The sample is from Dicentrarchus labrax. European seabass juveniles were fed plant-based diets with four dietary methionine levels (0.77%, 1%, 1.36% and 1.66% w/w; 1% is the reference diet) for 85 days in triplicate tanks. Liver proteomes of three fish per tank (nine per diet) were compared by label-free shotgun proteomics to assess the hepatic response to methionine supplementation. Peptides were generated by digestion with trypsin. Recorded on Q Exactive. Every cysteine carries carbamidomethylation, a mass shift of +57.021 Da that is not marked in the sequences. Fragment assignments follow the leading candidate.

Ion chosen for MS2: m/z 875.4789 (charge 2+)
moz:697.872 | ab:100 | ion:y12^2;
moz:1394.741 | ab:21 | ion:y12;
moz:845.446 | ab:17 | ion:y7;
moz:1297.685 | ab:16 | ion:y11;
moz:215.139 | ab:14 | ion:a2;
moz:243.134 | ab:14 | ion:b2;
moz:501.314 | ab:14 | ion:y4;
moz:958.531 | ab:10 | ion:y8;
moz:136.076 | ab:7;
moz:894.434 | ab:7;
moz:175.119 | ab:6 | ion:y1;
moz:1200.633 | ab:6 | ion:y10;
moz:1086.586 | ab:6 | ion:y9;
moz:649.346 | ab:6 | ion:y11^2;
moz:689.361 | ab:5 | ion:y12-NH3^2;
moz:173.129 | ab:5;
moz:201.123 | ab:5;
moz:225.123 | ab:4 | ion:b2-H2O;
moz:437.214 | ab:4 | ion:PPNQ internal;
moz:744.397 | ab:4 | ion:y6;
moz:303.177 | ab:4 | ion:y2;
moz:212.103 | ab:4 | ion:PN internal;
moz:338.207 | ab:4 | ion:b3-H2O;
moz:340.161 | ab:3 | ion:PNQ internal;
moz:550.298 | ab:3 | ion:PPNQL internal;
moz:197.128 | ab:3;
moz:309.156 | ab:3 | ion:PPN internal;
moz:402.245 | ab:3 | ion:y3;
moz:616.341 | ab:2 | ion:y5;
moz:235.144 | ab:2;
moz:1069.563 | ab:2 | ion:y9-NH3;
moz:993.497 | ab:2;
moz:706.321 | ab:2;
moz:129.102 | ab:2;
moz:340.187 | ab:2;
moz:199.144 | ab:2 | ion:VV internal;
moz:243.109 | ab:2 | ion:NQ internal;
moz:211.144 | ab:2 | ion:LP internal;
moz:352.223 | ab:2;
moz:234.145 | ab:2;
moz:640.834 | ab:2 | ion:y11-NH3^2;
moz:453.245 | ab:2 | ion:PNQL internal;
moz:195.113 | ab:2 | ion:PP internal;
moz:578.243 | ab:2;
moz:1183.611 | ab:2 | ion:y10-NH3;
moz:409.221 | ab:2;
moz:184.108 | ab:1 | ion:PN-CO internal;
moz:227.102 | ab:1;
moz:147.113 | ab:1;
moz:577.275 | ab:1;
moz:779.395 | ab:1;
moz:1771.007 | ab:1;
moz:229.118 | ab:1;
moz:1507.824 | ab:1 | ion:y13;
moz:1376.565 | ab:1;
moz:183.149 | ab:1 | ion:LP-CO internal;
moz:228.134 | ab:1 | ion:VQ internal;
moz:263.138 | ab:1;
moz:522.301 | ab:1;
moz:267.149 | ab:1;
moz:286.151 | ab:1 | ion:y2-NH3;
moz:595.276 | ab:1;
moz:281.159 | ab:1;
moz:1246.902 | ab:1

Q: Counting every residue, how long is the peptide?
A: Peptide length = 15 residues.

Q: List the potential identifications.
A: ELLPPNQLTQDVVQR, 0.99

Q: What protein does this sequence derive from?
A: Farnesyl pyrophosphate synthase (fdps, A0A8C4EZ64), residues 75 to 89.